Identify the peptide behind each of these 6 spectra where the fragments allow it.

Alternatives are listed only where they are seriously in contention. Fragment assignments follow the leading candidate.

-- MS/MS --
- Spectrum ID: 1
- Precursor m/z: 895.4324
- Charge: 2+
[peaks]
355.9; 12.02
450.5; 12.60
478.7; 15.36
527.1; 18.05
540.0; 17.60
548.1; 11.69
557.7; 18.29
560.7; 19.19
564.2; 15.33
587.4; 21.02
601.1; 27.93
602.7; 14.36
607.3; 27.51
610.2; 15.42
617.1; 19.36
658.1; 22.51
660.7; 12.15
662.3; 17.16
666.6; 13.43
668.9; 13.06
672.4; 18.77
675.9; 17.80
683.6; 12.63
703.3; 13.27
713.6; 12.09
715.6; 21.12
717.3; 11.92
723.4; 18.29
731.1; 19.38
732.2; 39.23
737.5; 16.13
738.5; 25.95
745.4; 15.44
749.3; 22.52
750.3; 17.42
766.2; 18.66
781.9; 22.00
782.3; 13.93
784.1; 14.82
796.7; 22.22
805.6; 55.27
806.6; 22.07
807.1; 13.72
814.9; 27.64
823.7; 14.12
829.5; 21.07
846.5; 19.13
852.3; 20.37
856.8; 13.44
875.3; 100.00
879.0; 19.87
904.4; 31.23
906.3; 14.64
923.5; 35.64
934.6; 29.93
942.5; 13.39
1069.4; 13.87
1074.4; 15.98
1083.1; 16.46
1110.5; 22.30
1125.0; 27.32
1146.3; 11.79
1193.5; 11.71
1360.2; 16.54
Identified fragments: y5 at 548.1; y7 +GG at 662.3; y8 +S at 749.3; y16(2+) at 781.9; b11-18 at 1110.5; a7 at 672.4
Peptide call: LNGGKDDDLLSGGASQDK [0.90]
Modified residues: none; Backbone bonds with an ion: 4 of 17; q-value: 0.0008

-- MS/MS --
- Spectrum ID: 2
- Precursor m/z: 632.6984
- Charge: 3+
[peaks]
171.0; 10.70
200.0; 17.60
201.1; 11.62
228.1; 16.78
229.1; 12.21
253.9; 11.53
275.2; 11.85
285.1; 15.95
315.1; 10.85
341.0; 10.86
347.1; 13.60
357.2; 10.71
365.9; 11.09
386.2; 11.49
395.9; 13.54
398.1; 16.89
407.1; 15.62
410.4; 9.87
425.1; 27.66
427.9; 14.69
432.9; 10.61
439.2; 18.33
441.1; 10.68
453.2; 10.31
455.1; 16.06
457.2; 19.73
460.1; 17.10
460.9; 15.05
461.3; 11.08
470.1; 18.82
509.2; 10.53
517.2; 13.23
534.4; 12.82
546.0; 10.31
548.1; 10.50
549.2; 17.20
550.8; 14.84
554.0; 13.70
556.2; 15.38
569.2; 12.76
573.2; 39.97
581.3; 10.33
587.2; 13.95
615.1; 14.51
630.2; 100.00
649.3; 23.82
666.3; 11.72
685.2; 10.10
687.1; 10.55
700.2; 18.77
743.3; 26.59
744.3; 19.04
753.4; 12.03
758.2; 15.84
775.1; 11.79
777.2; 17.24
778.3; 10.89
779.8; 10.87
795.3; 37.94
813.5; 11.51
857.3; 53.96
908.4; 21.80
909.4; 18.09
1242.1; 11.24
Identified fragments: y3 +GAK at 275.2; y5 +GQ at 460.1; y6 +I at 573.2; y7 +G at 630.2; y8 +I at 743.3; y9 +N at 857.3; b3 +QLD at 357.2; b4 +I at 470.1; b7 +LTE at 813.5; y2-18 at 200.0; y6-17 at 556.2; b4-17 at 453.2; b6-18 at 666.3; b7-18 at 795.3; b8-18 at 908.4
Peptide call: QLDILTELINIGIGQGAK [0.99]
Modified residues: none; Backbone bonds with an ion: 9 of 17; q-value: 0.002; From protein: Response regulator receiver protein (Tery_4223, Q10X00); Position in protein: 131-148; Taxon: Trichodesmium erythraeum

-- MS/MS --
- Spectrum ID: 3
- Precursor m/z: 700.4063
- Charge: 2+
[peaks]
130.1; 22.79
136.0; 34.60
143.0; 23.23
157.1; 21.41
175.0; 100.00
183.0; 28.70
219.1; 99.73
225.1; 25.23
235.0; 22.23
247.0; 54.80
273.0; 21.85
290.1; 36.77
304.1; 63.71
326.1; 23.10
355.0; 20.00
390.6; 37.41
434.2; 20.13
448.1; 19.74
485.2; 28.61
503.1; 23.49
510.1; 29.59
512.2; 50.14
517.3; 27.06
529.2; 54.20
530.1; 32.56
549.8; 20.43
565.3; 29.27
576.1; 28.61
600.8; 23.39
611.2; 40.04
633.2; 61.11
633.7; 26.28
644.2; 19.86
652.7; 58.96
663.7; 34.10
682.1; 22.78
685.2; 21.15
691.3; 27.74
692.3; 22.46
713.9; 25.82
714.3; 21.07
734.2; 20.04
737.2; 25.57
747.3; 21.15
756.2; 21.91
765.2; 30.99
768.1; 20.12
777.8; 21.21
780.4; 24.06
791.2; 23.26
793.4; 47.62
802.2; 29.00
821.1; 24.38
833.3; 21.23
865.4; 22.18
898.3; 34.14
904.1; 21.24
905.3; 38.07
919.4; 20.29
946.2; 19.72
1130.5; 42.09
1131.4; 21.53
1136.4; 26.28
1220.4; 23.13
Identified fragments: y1 +R at 175.0; y9(2+) at 517.3; y10 +P at 1130.5; b7 at 793.4; y1-18 at 157.1; y8-17 at 919.4; p-18(2+) at 691.3; y10 isotope at 1131.4
Peptide call: RLPPSIEAIFTR [0.90]
Modified residues: none; Backbone bonds with an ion: 4 of 11; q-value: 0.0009; From protein: 4-hydroxybenzoyl-CoA thioesterase (Tery_4502, Q10W86); Position in protein: 147-158; Taxon: Trichodesmium erythraeum

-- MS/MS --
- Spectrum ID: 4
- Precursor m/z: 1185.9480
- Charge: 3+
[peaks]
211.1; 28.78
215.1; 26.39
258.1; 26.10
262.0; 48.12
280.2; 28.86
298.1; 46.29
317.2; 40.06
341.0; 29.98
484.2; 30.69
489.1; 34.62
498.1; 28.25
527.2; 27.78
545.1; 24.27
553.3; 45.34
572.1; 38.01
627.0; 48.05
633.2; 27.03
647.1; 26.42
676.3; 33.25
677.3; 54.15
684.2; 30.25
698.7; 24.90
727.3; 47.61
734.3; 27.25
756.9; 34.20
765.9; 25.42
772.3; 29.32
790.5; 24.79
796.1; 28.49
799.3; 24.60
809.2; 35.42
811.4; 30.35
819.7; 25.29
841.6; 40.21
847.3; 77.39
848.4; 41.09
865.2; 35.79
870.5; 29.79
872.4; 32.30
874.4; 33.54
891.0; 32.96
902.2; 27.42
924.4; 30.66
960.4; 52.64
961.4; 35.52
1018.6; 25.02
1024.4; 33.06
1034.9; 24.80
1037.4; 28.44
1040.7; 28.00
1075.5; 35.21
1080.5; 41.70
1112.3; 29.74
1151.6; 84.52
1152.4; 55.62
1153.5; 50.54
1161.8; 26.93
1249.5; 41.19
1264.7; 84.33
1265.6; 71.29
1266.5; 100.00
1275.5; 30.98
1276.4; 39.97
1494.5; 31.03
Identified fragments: y2 +DK at 262.0; y4 +NI at 489.1; y8 at 847.3; y9 +L at 960.4; y12 +TTI at 1275.5; y15(2+) +SEV at 796.1; b6 at 676.3; b9 +FQE at 1080.5; b10 +A at 1151.6; b11 +I at 1264.7; b11(2+) at 633.2; y7-18 at 772.3; a3 at 298.1; y8 isotope at 848.4; y9 isotope at 961.4; b10 isotope at 1152.4; b11 isotope at 1265.6
Peptide call: VLLVNHFQEAIPLSTTAMSEVTTILGGEDNIDK [0.90]
Modified residues: none; Backbone bonds with an ion: 10 of 32; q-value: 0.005; From protein: Nitrogenase iron-molybdenum cofactor biosynthesis protein NifE (nifEN, Q9KJL7); Position in protein: 528-560; Taxon: Trichodesmium erythraeum

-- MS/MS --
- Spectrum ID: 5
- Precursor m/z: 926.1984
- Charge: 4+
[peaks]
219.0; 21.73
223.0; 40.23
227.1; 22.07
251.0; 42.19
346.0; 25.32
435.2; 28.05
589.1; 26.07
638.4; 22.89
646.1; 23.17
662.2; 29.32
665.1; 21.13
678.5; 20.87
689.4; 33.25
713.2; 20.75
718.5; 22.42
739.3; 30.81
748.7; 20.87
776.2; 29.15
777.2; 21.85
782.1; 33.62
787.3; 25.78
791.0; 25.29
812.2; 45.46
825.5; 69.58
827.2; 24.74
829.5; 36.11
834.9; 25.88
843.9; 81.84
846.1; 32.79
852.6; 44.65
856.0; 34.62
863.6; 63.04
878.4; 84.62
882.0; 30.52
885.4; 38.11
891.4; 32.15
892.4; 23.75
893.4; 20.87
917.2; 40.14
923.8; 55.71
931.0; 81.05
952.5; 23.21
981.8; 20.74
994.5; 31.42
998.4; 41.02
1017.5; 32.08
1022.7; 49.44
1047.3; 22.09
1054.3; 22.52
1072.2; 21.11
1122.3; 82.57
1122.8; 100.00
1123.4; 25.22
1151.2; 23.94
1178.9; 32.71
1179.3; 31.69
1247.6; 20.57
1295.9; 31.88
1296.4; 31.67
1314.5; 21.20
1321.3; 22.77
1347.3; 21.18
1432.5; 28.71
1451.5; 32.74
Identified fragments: y6 at 787.3; y9 +PST at 1072.2; y12 +GNA at 1314.5; y13 +H at 1451.5; y17(2+) at 981.8; y18(2+) +A at 1017.5; y20(2+) +PI at 1122.8; y20(3+) at 748.7; y21(2+) +L at 1178.9; y22(2+) +H at 1247.6; y23(2+) +P at 1295.9; y25(3+) +TY at 952.5; b2 +HL at 251.0; b7 at 718.5; b15(2+) at 834.9; y9-18 at 1054.3; b8-18 at 829.5; a2 at 223.0
Peptide call: HLILAAVETYPHLPIAMHQDHGNAPSTC(+57.02)YSAMR [0.90]
Modified residues: carbamidomethylation on C28; Backbone bonds with an ion: 13 of 32; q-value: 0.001; From protein: Fructose-1,6-bisphosphate aldolase (Tery_4099, Q10XB7); Position in protein: 64-96; Taxon: Trichodesmium erythraeum

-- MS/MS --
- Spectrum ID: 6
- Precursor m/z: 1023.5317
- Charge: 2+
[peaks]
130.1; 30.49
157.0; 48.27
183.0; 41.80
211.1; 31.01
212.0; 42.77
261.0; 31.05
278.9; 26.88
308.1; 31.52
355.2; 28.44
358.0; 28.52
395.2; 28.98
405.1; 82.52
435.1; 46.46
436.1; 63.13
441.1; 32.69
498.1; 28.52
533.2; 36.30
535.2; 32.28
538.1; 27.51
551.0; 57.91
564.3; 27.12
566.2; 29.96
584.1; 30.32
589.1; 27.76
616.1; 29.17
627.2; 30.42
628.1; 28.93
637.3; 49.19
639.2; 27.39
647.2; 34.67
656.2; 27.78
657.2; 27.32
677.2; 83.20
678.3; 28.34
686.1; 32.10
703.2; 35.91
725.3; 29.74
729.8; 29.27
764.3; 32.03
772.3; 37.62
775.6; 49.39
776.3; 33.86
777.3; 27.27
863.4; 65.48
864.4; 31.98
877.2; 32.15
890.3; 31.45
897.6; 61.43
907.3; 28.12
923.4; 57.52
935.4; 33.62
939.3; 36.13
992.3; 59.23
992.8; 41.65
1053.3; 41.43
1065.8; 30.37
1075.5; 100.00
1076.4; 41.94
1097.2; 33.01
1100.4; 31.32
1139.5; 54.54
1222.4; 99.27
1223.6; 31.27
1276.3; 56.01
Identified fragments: no ion series assigned
Peptide call: no confident match

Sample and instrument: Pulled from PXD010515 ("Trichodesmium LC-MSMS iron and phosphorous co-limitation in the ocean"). Source species: Trichodesmium erythraeum IMS101. Digestion protease: trypsin. Tandem mass spectra were obtained on Orbitrap Fusion. Fragments were measured at unit resolution, so match them within 0.5 m/z.